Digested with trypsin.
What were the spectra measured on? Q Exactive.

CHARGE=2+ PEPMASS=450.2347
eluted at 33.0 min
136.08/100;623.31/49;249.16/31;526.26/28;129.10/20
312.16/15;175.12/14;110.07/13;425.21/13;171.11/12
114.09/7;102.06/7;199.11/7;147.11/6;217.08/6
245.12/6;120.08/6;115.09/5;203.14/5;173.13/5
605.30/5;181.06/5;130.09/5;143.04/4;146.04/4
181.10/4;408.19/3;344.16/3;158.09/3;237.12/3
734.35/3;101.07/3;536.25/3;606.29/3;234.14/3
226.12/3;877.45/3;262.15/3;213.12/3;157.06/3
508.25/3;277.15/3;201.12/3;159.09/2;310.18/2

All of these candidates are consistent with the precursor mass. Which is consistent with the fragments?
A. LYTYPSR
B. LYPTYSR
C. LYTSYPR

LYPTYSR, labeled B.

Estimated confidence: 99%
Peak identities:
136.08 Imm-Y
623.31 y5
249.16 a2
526.26 y4
312.16 y5++
175.12 y1
425.21 y3
171.11 internal PT-CO
199.11 internal PT
245.12 y2-NH3
605.30 y5-H2O
181.10 internal PT-H2O
408.19 y3-NH3
158.09 y1-NH3
606.29 y5-NH3
262.15 y2
508.25 y4-H2O
277.15 b2